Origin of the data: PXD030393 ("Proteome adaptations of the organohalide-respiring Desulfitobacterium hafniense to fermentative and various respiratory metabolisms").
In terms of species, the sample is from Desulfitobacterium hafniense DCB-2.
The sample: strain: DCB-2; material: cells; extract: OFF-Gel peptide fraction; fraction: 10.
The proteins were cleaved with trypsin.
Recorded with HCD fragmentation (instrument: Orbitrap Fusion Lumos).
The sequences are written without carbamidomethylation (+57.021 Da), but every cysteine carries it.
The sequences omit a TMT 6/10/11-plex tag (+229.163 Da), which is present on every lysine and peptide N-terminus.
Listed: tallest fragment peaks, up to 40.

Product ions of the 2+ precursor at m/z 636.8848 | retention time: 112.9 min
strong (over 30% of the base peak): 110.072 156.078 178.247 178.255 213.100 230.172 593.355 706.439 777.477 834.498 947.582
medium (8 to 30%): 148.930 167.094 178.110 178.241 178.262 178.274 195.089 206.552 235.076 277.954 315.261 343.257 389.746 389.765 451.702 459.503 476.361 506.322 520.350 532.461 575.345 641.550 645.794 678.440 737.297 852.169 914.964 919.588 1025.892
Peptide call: IYSIAGLLGH
P(correct): 99%
Other candidates: nothing close
Modifications: only the fixed ones | Molecular formula: C57[13C]4H98N13[15N]O15 | Precursor error: +8.6 ppm | Cleavages seen: 9 of 9 | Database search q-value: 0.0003 | Order taken from the database: none
Fragment assignments:
ion	m/z
immonium H	110.072
y1	156.078
y2-H2O	195.089
y2	213.100
tag ion	230.172
a1	315.261
b1	343.257
b2	506.322
b3-H2O	575.345
b3	593.355
a4	678.440
b4	706.439
b5	777.477
b6	834.498
a7	919.588
b7	947.582